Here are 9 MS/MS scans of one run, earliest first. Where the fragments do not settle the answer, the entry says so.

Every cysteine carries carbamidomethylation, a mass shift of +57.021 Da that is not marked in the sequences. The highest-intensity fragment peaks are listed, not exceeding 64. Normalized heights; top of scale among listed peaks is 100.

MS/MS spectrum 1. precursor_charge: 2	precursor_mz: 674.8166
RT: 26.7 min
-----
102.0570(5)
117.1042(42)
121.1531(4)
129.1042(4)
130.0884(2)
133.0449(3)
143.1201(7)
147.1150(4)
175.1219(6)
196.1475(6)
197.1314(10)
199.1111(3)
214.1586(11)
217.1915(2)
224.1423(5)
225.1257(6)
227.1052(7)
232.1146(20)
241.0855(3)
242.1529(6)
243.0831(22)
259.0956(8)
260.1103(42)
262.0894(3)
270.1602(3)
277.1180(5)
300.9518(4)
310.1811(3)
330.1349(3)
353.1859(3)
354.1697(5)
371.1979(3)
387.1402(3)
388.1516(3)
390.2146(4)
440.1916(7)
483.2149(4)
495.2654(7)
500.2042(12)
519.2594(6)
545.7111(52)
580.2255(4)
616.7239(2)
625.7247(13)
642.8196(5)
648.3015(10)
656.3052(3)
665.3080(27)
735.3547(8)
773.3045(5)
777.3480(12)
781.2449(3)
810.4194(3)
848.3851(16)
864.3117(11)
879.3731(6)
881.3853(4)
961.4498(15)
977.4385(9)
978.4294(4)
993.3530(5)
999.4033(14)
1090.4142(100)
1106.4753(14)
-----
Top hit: NM[Oxidation]AGEQHYNLR, probability 60%
Fragment annotation: y1 at 175.1219, b2 at 262.0894

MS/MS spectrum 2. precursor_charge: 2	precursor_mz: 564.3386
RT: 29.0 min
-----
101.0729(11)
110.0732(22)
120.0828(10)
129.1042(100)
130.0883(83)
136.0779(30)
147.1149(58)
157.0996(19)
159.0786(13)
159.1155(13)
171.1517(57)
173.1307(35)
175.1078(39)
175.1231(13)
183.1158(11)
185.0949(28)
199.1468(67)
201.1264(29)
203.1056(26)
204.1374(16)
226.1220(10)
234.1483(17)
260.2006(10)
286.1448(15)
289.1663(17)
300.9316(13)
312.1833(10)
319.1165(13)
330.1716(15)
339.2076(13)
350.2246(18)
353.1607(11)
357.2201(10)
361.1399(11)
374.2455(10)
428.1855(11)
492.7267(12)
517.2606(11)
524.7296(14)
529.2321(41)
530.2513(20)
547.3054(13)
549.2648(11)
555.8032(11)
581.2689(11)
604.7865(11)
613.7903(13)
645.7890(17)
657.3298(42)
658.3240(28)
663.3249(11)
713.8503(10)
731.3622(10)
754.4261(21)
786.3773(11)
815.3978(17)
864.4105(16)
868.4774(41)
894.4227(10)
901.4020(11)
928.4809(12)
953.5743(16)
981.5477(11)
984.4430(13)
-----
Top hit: IRQQLDNIK, probability 90%
Fragment annotation: y1-H2O at 129.1042, y1-NH3 at 130.0883, y1 at 147.1149, b7 at 868.4774, b6 at 754.4261, imm. Q at 101.0729, y3 at 374.2455, y2 at 260.2006, y3-NH3 at 357.2201

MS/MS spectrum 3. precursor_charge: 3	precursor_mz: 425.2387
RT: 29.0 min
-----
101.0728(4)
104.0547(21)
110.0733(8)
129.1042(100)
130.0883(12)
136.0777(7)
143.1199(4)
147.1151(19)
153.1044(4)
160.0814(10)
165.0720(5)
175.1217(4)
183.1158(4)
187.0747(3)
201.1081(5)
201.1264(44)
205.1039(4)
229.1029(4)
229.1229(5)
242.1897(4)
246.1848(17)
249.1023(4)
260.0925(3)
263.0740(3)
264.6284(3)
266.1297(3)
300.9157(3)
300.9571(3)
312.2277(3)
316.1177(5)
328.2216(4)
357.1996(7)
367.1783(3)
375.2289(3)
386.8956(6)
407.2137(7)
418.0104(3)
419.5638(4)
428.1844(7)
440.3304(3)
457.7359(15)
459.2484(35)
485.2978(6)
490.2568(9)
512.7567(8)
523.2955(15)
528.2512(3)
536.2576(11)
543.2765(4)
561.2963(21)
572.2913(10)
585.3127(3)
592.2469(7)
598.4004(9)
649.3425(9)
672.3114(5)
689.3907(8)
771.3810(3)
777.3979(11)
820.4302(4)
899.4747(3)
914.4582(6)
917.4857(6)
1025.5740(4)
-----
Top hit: DLKPMKADEVK, probability 99%
Fragment annotation: y1-H2O at 129.1042, a2 at 201.1264, y8++ at 459.2484, imm. M at 104.0547, y5 at 561.2963, y1 at 147.1151, y2 at 246.1848, y9++ at 523.2955, y1-NH3 at 130.0883, y4 at 490.2568, y6 at 689.3907, KPM internal at 357.1996, KPMK internal at 485.2978, y8 at 917.4857, y10+++ at 386.8956, PM-CO internal at 201.1081, PMKADE internal at 672.3114, b2 at 229.1229, ADE internal at 316.1177, PM internal at 229.1029, y7 at 820.4302, y5-H2O at 543.2765, precursor-NH3+++ at 419.5638, LK internal at 242.1897, y3 at 375.2289, b5 at 585.3127, b8 at 899.4747, AD internal at 187.0747

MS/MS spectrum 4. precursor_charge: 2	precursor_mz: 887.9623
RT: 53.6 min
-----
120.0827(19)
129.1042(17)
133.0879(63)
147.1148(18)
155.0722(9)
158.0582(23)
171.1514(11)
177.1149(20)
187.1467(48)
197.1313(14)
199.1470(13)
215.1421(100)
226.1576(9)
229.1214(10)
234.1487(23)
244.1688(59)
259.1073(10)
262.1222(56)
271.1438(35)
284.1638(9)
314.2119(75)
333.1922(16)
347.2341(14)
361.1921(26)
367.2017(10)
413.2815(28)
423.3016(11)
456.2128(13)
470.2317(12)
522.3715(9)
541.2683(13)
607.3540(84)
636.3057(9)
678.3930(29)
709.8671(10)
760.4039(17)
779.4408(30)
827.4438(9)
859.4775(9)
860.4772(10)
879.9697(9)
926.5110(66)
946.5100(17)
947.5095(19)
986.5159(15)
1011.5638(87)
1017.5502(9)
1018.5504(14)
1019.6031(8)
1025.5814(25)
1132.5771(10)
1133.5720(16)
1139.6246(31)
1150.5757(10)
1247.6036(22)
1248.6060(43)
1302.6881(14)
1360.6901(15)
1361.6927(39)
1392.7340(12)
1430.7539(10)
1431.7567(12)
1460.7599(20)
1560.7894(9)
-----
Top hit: LTSGNYNVFTAPYLSK, probability 90%
Fragment annotation: b2 at 215.1421, y5 at 607.3540, y8 at 926.5110, a2 at 187.1467, b12-NH3 at 1248.6060, y10 at 1139.6246, y7 at 779.4408, y6 at 678.3930, NVF internal at 361.1921, y9 at 1025.5814, y2 at 234.1487, imm. F at 120.0827, y1 at 147.1148, y1-H2O at 129.1042, y11 at 1302.6881, b2-H2O at 197.1313, y3 at 347.2341, b5-NH3 at 456.2128, b11-H2O at 1150.5757, SGN internal at 259.1073, y14 at 1560.7894, b3-H2O at 284.1638, b6 at 636.3057
Likely interfering peptide: TLVVIDDASVNAEISAR/2 at m/z 886.98, with b3 at 314.2119, y3 at 333.1922, b4 at 413.2815, y7 at 760.4039, y8 at 859.4775, y9 at 946.5100, y10 at 1017.5502, y11 at 1132.5771, y12 at 1247.6036, y13 at 1360.6901

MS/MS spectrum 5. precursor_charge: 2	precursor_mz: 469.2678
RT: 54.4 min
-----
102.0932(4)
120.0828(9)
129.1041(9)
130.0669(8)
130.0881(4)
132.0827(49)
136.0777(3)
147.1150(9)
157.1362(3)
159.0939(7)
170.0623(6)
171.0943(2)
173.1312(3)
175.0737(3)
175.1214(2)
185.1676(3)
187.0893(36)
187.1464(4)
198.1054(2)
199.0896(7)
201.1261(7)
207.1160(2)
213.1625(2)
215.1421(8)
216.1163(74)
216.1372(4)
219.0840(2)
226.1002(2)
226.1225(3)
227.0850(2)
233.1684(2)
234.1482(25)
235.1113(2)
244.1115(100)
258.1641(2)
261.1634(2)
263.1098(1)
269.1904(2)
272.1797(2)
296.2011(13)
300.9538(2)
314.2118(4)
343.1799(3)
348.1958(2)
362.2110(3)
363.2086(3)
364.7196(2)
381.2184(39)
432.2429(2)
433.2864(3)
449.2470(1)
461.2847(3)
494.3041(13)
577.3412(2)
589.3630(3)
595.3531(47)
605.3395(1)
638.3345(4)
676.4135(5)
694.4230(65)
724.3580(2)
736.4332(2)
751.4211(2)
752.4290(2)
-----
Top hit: GWVTIFSK, probability 99%
Fragment annotation: b2 at 244.1115, a2 at 216.1163, y6 at 694.4230, y5 at 595.3531, y3 at 381.2184, y2 at 234.1482, VTI-H2O internal at 296.2011, y4 at 494.3041, y1-H2O at 129.1041, y1 at 147.1150, imm. F at 120.0828, TI internal at 215.1421, imm. W at 159.0939, VT internal at 201.1261, y6-H2O at 676.4135, TI-CO internal at 187.1464, y2-H2O at 216.1372, VTI internal at 314.2118, y1-NH3 at 130.0881, y3-H2O at 363.2086, TIF internal at 362.2110, VT-CO internal at 173.1312, b3 at 343.1799, VTIF internal at 461.2847, y7-NH3++ at 432.2429, b2-H2O at 226.1002, y5-H2O at 577.3412, FS internal at 235.1113, FS-CO internal at 207.1160, IF-CO internal at 233.1684, IFS internal at 348.1958, IF internal at 261.1634, TIFS internal at 449.2470

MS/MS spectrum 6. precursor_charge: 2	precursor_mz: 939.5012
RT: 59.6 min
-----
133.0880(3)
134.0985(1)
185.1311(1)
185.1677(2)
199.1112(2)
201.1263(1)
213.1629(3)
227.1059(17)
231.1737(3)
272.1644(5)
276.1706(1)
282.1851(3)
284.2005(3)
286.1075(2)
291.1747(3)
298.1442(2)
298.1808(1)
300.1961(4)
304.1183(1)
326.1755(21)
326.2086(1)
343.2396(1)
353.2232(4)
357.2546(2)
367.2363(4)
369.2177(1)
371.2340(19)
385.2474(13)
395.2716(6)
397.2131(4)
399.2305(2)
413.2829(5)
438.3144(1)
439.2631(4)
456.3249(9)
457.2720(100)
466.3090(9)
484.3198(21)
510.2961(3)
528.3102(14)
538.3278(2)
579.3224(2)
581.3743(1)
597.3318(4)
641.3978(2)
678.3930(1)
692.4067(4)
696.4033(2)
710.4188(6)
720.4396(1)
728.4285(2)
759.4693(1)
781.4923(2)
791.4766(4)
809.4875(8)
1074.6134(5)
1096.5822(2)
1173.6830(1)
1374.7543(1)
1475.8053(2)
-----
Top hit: SESVTSNVSEVAMVLAVR, probability 90%
Fragment annotation: y10 at 1074.6134, b3-H2O at 286.1075, y14 at 1475.8053, y13 at 1374.7543, y7 at 759.4693, y11 at 1173.6830, b3 at 304.1183

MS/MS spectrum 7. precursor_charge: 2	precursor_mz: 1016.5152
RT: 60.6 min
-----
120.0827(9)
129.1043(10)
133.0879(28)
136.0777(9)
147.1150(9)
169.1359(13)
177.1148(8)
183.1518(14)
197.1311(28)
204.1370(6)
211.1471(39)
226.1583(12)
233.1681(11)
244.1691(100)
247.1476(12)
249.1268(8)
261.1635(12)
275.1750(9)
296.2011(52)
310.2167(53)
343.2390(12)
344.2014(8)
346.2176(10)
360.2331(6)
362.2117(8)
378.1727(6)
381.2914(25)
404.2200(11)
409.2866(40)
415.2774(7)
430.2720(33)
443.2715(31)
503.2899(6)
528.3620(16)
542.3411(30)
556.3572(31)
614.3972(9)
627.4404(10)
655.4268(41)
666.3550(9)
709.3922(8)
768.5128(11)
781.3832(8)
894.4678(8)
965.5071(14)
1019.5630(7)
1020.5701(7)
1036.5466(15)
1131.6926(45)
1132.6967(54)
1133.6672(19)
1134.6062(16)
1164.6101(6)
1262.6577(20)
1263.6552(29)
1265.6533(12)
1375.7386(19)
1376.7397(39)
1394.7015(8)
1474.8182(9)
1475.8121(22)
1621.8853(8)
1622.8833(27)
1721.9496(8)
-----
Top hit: IFTFEETQAALDYVEAGK, probability 90%
Fragment annotation: y10 at 1036.5466, y9 at 965.5071, y12 at 1265.6533, b2 at 261.1635, a2 at 233.1681, y4 at 404.2200, y1-H2O at 129.1043, y1 at 147.1150, y3 at 275.1750, imm. F at 120.0827, imm. Y at 136.0777, y6 at 666.3550, b3 at 362.2117, y8 at 894.4678, b3-H2O at 344.2014, y7 at 781.3832, y13 at 1394.7015, y5 at 503.2899, y11 at 1164.6101, y2 at 204.1370
Likely interfering peptide: LPVVFVIENNQYAISVPK/2 at m/z 1015.58, with b2 at 211.1471, y2 at 244.1691, b3 at 310.2167, y3 at 343.2390, b4 at 409.2866, y4 at 430.2720, b5 at 556.3572, y6 at 614.3972, b6 at 655.4268, b7 at 768.5128, y9 at 1019.5630, y11 at 1262.6577, y12 at 1375.7386, y13 at 1474.8182, y14 at 1621.8853

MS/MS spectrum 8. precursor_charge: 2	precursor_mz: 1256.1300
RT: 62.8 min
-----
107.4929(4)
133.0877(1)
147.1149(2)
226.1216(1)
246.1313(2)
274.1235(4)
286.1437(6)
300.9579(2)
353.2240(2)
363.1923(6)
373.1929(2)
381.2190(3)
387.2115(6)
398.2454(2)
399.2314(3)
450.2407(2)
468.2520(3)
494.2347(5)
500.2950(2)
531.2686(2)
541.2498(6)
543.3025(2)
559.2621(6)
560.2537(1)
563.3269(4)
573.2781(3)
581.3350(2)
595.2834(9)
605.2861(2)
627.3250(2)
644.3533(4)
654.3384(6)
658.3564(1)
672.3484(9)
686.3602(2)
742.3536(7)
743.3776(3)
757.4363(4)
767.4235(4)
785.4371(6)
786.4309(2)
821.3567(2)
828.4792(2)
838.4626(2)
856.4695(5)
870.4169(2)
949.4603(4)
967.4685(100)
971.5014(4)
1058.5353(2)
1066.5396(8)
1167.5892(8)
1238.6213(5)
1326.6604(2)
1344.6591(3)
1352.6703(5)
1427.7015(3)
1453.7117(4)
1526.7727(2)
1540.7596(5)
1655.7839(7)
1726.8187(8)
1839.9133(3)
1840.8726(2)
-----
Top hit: EGVLCLLADSTNATVPQFTMSEK, probability 99%
Fragment annotation: y8 at 967.4685, b6 at 672.3484, y5 at 595.2834, y9 at 1066.5396, y10 at 1167.5892, y16 at 1726.8187, y6 at 742.3536, y15 at 1655.7839, b5-H2O at 541.2498, b7 at 785.4371, b3 at 286.1437, b5 at 559.2621, LCL internal at 387.2115, y3 at 363.1923, b6-H2O at 654.3384, y14 at 1540.7596, y11 at 1238.6213, y4 at 494.2347, y12 at 1352.6703, b8 at 856.4695, b7-H2O at 767.4235, a6 at 644.3533, LC internal at 274.1235, b9 at 971.5014, y8-H2O at 949.4603, y13 at 1453.7117, a7 at 757.4363, b13 at 1344.6591, b4-H2O at 381.2190, b4 at 399.2314, y17 at 1839.9133, b14-H2O at 1427.7015, b8-H2O at 838.4626, b15-H2O at 1526.7727, VLC internal at 373.1929, b13-H2O at 1326.6604, a8 at 828.4792, LCLL internal at 500.2950, y7 at 870.4169, y1 at 147.1149, LC-CO internal at 246.1313, PQFTM internal at 605.2861, a5 at 531.2686, b10 at 1058.5353, PQ internal at 226.1216

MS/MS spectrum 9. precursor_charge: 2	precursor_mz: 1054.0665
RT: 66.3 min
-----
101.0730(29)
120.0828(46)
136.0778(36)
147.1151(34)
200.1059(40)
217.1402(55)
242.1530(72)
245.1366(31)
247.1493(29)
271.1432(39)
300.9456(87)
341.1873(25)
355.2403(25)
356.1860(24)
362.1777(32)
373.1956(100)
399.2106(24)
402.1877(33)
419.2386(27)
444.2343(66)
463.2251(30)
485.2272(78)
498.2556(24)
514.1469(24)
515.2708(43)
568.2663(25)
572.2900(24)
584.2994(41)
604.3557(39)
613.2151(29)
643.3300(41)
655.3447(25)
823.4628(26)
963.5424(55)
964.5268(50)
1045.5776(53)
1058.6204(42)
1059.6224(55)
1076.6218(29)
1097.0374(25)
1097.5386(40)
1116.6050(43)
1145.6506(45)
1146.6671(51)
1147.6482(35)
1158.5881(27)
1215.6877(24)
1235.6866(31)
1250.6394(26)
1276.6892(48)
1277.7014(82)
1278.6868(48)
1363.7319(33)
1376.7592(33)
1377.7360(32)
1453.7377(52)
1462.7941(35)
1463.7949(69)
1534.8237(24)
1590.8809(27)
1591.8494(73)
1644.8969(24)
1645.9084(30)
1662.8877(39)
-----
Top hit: VFDTPLAESAIGGLANGLAYK, probability 90%
Fragment annotation: y10 at 963.5424, precursor-NH3++ at 1045.5776, imm. F at 120.0828, imm. Y at 136.0778, y12 at 1147.6482, y1 at 147.1151, y14 at 1363.7319, b3 at 362.1777, b4 at 463.2251, y17 isotope at 1645.9084, y11 at 1076.6218, b2 at 247.1493, b6-H2O at 655.3447, y17 at 1644.8969
Likely interfering peptide: MIQAAGASVMSPLLMNVMLK/2 at m/z 1053.07, with b2 at 245.1366, b3 at 373.1956, b4 at 444.2343, b5 at 515.2708, b6 at 572.2900, y5 at 604.3557, b7 at 643.3300, y9 at 1058.6204, y10 at 1145.6506, y13 at 1462.7941

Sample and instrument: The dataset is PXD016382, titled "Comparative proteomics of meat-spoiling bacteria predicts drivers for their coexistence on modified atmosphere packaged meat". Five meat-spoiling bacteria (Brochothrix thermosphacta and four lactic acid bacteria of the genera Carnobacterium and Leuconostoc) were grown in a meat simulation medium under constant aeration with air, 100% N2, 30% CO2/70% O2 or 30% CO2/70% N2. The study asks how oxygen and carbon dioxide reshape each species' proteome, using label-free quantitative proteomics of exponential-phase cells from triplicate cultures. Sample details: material: bacterial cells; medium: meat simulation medium; time: exponential growth phase. Digestion enzyme: trypsin. These are HCD spectra acquired on Q Exactive HF-X.